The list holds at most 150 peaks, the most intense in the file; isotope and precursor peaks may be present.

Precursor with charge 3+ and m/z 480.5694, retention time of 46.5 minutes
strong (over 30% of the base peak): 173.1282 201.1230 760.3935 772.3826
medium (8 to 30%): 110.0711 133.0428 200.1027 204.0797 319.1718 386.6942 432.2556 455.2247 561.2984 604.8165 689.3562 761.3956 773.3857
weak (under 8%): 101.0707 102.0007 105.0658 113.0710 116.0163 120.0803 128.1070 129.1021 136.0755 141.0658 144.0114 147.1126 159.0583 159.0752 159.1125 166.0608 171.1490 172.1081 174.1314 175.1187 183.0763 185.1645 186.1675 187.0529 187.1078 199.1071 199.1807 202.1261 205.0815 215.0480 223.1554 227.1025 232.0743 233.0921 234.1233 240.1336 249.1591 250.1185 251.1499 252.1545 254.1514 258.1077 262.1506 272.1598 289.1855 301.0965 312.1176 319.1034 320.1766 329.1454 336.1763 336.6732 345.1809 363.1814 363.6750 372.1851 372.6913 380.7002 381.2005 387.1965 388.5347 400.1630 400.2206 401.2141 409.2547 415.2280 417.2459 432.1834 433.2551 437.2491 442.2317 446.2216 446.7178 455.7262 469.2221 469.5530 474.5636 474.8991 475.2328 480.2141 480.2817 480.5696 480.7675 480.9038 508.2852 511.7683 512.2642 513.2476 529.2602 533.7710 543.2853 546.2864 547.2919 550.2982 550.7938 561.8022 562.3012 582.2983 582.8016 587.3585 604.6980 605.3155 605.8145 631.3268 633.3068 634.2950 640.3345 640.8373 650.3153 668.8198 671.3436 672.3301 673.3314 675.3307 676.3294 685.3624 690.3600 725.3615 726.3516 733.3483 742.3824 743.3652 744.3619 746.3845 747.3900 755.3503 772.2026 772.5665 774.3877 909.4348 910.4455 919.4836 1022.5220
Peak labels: 175.1187 (y1 +R), 417.2459 (y3 +IE), 546.2864 (y4 +E), 675.3307 (y5 +E), 772.3826 (y6 +P), 386.6942 (y6^2), 909.4348 (y7 +H), 455.2247 (y7^2), 1022.5220 (y8 +I), 511.7683 (y8^2), 561.2984 (y9^2 +V), 604.8165 (y10^2 +S), 640.3345 (y11^2 +A), 232.0743 (b2 +C(cam)A), 319.1034 (b3 +S), 400.2206 (y3-17), 529.2602 (y4-17), 755.3503 (y6-17), 446.2216 (y7-18^2), 631.3268 (y11-18^2), 301.0965 (b3-18), 400.1630 (b4-18), 513.2476 (b5-18), 133.0428 (a1), 204.0797 (a2), 474.5636 (precursor-18^3), 474.8991 (precursor-17^3), 480.5696 (precursor^3), 437.2491 (internal SVIH), 110.0711 (H immonium), 205.0815 (a2 13C), 387.1965 (y6^2 13C), 455.7262 (y7^2 13C), 475.2328 (precursor-17^3 13C), 480.9038 (precursor^3 13C), 547.2919 (y4 13C), 561.8022 (y9^2 13C), 605.3155 (y10^2 13C), 605.8145 (y10^2 13C2), 640.8373 (y11^2 13C), 676.3294 (y5 13C), 773.3857 (y6 13C), 774.3877 (y6 13C2), 910.4455 (y7 13C)
Putative peptide: C(cam)ASVIHPEEIER
Confidence in the match: firm, 99%
Monoisotopic mass: 1438.6875 Da | Precursor mass error: -0.8 ppm | Intensity explained: 32% | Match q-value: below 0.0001 | Residues whose order the peaks leave open: I10-E11
Apparently also in the isolation window: SIAQELGSR, charge 2, m/z 480.76; its peaks: 201.1230 (b2), 262.1506 (y2), 272.1598 (b3), 319.1718 (y3), 432.2556 (y4), 689.3562 (y6), 760.3935 (y7)

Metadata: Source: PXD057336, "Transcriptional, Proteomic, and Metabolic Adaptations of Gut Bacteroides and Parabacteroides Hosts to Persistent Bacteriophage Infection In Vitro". enzyme=trypsin. The measurements used Orbitrap Exploris 480 as the mass spectrometer and HCD for fragmentation.